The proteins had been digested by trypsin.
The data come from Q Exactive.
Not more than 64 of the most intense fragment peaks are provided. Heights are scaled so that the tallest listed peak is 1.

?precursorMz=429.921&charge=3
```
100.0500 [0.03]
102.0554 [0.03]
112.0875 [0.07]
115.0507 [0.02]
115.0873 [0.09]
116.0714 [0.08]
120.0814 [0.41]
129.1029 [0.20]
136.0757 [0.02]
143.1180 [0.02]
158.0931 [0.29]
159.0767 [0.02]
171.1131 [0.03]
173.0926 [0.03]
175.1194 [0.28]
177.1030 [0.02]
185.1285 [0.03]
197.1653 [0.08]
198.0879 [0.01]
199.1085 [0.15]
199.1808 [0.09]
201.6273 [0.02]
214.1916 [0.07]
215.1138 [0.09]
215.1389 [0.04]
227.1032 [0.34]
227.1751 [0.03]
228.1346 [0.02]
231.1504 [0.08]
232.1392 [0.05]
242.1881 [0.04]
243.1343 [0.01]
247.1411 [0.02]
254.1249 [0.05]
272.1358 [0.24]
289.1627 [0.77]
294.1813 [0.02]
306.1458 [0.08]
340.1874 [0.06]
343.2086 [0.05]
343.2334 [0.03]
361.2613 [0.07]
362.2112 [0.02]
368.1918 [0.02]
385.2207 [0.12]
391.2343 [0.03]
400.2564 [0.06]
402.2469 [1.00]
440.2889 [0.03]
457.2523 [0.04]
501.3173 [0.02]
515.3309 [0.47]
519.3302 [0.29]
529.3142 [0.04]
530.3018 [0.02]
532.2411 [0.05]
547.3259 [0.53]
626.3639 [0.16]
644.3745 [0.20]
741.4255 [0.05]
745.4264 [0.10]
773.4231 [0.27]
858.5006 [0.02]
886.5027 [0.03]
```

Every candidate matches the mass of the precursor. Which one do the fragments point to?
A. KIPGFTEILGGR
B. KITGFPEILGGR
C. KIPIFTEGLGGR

The answer is B. Series b and y, matched ions: 11 for A, 14 for B and 7 for C.

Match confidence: 0.99
Fragment ions:
- 102.0554: imm. E
- 112.0875: imm. R-NH3
- 115.0507: GG internal
- 120.0814: imm. F
- 143.1180: LG-CO internal
- 158.0931: y1-NH3
- 159.0767: TG internal
- 171.1131: LG internal
- 175.1194: y1
- 199.1085: PE-CO internal
- 199.1808: IL-CO internal
- 201.6273: y4 2+
- 214.1916: a2
- 215.1138: y2-NH3
- 215.1389: IT internal
- 227.1032: PE internal
- 227.1751: IL internal
- 228.1346: LGG internal
- 232.1392: y2
- 242.1881: b2
- 243.1343: EI internal
- 272.1358: y3-NH3
- 289.1627: y3
- 306.1458: TGF internal
- 340.1874: PEI internal
- 343.2334: b3
- 362.2112: y7-H2O 2+
- 385.2207: y4-NH3
- 400.2564: b4
- 402.2469: y4
- 515.3309: y5
- 519.3302: a5
- 529.3142: b5-H2O
- 530.3018: b5-NH3
- 547.3259: b5
- 626.3639: b6-H2O
- 644.3745: b6
- 741.4255: y7
- 745.4264: a7
- 773.4231: b7
- 886.5027: b8